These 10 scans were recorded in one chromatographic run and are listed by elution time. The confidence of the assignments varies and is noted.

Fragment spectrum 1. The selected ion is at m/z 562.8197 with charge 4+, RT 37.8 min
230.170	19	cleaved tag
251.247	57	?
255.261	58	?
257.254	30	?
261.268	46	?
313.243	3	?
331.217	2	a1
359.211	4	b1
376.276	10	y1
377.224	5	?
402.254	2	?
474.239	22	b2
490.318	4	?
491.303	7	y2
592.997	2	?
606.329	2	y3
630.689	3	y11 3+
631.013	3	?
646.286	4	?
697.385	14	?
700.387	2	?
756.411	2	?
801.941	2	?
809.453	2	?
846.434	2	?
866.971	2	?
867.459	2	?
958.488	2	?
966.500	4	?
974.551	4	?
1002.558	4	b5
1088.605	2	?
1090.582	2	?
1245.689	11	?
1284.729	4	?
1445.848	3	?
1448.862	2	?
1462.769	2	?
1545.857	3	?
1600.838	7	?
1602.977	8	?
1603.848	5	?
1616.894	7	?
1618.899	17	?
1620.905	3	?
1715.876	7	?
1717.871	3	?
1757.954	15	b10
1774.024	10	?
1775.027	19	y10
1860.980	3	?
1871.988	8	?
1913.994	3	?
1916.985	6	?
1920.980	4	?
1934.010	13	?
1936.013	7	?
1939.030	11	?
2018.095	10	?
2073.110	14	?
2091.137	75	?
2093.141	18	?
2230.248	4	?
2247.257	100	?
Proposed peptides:
- [+229.1629]-EDGNK[+229.1629]PGK[+229.1629]EDN[+0.9840]K[+229.1629] | low, 45%
- [+229.1629]-EDGN[+0.9840]K[+229.1629]PGK[+229.1629]EDNK[+229.1629] | very low, 10%
Positional isomers that this scan does not fully resolve.

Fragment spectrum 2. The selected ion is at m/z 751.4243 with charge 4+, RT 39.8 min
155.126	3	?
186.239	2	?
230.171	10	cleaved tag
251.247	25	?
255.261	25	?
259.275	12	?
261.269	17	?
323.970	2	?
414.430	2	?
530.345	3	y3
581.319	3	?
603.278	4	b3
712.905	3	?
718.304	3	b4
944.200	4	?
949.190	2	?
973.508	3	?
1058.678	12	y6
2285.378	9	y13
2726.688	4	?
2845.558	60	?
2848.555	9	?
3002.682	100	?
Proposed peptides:
- [+229.1629]-EEDN[+0.9840]NK[+229.1629]PGK[+229.1629]EDGNK[+229.1629]PGK[+229.1629] | low, 55%

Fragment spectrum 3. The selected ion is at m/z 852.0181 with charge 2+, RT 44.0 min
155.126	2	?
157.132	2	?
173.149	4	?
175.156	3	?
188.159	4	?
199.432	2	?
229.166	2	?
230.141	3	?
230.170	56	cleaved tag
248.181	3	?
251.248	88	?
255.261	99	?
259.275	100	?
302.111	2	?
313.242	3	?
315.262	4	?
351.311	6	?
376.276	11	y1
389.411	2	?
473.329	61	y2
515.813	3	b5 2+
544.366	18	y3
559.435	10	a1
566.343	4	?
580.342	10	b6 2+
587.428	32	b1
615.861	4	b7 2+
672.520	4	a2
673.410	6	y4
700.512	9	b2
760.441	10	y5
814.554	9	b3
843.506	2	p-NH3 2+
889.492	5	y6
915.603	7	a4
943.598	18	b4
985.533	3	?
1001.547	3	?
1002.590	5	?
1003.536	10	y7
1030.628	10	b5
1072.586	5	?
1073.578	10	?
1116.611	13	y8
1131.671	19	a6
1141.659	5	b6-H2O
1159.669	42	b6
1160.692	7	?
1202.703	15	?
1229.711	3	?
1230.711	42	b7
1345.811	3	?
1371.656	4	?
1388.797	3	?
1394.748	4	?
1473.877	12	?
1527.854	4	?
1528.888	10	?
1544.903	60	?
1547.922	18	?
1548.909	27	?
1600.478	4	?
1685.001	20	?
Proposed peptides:
- [+229.1629]-K[+229.1629]LNESQ[+0.9840]APK[+229.1629] | high, 99%
Calculated mass: 1702.0234 Da | Bond coverage: 8 of 8 | Source protein: Immunoglobulin G-binding protein A (spa, P38507)

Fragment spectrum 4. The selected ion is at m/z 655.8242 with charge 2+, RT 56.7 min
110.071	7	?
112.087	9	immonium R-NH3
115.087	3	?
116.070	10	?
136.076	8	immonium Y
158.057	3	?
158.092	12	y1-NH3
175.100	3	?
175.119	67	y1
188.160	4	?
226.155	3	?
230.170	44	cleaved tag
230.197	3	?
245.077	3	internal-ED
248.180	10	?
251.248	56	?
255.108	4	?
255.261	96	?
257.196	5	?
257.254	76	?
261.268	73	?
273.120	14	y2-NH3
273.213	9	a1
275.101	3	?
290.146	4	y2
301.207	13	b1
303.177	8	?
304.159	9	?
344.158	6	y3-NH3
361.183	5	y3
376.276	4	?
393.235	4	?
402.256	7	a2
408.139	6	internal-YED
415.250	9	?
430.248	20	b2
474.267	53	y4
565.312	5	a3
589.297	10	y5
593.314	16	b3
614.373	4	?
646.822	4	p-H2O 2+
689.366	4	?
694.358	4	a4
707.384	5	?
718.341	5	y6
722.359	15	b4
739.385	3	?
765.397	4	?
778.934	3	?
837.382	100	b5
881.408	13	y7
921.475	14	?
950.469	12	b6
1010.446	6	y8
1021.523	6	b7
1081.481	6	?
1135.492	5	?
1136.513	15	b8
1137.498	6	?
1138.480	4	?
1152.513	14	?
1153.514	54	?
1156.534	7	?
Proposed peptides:
- [+229.1629]-AQ[+0.9840]YEDIAN[+0.9840]R | high, 99%
Calculated mass: 1309.6353 Da | Bond coverage: 8 of 8

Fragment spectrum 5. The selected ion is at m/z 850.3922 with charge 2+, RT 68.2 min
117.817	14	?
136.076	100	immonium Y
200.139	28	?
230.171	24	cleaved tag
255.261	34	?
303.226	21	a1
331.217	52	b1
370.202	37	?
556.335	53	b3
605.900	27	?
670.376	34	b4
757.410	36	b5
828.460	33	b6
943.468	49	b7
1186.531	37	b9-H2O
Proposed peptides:
- [+229.1629]-TPQNSADC[+57.0215]TYNLS | fairly high, 90%
Calculated mass: 1698.7722 Da | Bond coverage: 6 of 12

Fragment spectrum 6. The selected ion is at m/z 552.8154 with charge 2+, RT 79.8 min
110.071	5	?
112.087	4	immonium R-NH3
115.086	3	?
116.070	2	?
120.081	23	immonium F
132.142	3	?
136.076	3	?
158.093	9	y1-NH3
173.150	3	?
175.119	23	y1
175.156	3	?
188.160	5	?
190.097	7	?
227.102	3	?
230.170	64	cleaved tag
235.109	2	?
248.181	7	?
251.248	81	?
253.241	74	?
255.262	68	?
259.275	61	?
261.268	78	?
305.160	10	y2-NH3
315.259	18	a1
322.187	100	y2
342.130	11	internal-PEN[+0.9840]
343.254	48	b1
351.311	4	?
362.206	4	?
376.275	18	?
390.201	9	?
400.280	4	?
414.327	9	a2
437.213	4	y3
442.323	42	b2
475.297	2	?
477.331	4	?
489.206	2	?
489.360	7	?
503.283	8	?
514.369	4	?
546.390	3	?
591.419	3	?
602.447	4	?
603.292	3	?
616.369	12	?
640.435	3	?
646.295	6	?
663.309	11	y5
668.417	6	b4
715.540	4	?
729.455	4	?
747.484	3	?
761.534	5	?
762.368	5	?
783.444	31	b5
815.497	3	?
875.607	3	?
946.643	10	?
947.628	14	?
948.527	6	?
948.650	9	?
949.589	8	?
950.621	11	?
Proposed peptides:
- [+229.1629]-LVPEN[+0.9840]FR | high, 99%
Calculated mass: 1103.6178 Da | Bond coverage: 5 of 6

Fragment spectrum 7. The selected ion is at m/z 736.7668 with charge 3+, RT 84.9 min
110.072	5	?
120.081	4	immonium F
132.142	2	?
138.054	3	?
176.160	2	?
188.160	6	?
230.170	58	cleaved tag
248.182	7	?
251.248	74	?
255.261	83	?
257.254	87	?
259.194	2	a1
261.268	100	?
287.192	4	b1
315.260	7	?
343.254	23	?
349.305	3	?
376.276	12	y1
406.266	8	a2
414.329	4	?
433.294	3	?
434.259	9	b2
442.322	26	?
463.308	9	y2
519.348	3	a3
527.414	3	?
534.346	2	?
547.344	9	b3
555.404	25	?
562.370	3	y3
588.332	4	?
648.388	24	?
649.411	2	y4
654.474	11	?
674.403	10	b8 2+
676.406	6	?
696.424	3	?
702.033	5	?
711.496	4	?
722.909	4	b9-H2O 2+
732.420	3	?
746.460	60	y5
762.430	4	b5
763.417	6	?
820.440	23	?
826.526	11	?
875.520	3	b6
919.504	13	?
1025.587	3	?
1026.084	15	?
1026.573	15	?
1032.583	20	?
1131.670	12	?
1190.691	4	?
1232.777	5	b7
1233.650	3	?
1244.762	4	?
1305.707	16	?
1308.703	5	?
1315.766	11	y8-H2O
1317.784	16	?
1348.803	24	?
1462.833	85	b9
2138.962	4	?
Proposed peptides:
- [+229.1629]-GFIQSLK[+229.1629]DDPSVSK[+229.1629] | high, 99%
Calculated mass: 2207.2770 Da | Bond coverage: 12 of 13 | Source protein: Immunoglobulin G-binding protein A (spa, P38507) | Residues: 298-311

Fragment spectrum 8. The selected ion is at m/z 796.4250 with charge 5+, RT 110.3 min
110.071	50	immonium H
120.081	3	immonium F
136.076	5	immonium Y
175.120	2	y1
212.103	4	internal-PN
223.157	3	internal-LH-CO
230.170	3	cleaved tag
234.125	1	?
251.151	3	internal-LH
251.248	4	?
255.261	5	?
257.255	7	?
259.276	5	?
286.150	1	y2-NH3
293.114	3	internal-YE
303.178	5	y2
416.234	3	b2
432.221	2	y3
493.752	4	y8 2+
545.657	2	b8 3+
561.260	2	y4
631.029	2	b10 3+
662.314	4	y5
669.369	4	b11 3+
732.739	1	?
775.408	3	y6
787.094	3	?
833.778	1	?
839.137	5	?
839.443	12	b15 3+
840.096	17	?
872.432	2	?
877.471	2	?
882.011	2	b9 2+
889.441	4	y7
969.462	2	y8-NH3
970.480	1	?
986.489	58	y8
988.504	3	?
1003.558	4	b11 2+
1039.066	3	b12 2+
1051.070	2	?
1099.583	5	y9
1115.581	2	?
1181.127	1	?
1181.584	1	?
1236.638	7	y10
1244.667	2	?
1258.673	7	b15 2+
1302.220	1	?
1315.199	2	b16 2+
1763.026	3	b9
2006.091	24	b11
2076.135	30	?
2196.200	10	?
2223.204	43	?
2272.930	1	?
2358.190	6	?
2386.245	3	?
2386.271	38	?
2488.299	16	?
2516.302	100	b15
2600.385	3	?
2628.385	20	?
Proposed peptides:
- [+229.1629]-ADNK[+229.1629]FNK[+229.1629]EQQN[+0.9840]AFYEILHLPNLTEEQR | low, 60%
- [+229.1629]-ADNK[+229.1629]FNK[+229.1629]EQQ[+0.9840]NAFYEILHLPNLTEEQR | very low, 35%
Positional isomers that this scan does not fully resolve.
Source protein: Immunoglobulin G-binding protein A (spa, P38507) | Residues: 270-296

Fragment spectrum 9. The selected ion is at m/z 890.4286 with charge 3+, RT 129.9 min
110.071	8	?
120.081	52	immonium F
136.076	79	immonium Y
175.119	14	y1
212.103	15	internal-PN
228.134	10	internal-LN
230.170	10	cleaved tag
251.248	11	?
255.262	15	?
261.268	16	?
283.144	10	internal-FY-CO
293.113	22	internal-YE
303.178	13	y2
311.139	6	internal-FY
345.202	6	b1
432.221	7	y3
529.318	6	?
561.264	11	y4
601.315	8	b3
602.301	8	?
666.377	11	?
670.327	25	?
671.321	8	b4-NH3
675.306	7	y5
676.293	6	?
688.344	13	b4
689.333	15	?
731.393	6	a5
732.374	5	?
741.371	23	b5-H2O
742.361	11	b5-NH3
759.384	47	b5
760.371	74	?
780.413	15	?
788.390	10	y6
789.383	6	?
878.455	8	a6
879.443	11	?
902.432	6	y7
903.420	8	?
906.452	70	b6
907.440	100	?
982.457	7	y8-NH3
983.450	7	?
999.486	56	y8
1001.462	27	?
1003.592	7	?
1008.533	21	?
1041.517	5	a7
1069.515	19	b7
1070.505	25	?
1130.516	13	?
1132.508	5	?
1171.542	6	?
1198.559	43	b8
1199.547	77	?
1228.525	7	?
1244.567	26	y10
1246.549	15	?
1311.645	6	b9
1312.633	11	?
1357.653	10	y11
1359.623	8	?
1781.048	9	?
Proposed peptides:
- [+229.1629]-DQQSAFYEILNMPNLNEEQR at M+1 | low, 45%
- [+229.1629]-DQQSAFYEILN[+0.9840]MPNLNEEQR | very low, 10%
- [+229.1629]-DQQ[+0.9840]SAFYEILNMPNLNEEQR | very low, 5%

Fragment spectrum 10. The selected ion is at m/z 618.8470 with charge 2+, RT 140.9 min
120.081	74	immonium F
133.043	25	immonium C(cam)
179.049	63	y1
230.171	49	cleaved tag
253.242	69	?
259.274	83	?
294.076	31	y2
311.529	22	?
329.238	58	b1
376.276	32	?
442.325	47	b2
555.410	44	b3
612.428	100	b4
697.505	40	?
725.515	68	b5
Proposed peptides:
- [+229.1629]-VIIGLAFDC[+57.0215] | high, 99%
Calculated mass: 1235.6787 Da | Bond coverage: 7 of 8 | Source protein: Nidogen-1 (Nid1, P10493) | Residues: 977-985

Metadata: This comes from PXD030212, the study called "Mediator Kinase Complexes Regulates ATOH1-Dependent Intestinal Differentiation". Organism of origin: Mus musculus. The sample: material: small intestinal organoids. Digestion enzyme: trypsin. Instrument = Orbitrap Exploris 480.